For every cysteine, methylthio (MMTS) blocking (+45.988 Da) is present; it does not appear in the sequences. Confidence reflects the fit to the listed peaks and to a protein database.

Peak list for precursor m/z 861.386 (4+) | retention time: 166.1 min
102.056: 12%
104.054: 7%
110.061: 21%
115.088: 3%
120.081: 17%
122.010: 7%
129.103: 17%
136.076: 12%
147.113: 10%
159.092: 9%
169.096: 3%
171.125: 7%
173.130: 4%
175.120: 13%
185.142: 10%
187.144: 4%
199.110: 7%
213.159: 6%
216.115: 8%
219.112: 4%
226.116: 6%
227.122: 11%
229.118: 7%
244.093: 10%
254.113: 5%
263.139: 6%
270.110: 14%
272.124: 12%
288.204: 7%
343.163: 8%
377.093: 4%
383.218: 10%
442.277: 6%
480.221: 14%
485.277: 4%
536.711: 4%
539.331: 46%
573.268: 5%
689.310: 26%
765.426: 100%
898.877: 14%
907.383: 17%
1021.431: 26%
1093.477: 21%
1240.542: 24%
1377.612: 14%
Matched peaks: 175.120 -> y1 +R, 288.204 -> y2 +L, 442.277 -> y4 +GP, 539.331 -> y5 +P, 765.426 -> y7 +PE, 383.218 -> y7 2+, 907.383 -> b16 2+, 1021.431 -> b18 2+ +VE, 199.110 -> b2-NH3, 898.877 -> b16-NH3 2+, 229.118 -> int. VE, 244.093 -> int. EN, 480.221 -> int. NHVE, 102.056 -> Imm-E, 159.092 -> Imm-W
Sequence: SKPWGENICNHVEDASVECSGTEIPEPGPLR (90%)
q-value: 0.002

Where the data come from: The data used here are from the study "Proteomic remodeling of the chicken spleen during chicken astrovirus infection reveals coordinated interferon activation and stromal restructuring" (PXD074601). Origin (species): Gallus gallus. Recorded for this sample: strain: specific-pathogen-free White Leghorn; material: spleen; time: 4 days post-infection. enzyme=trypsin. Instrument of acquisition: Q Exactive.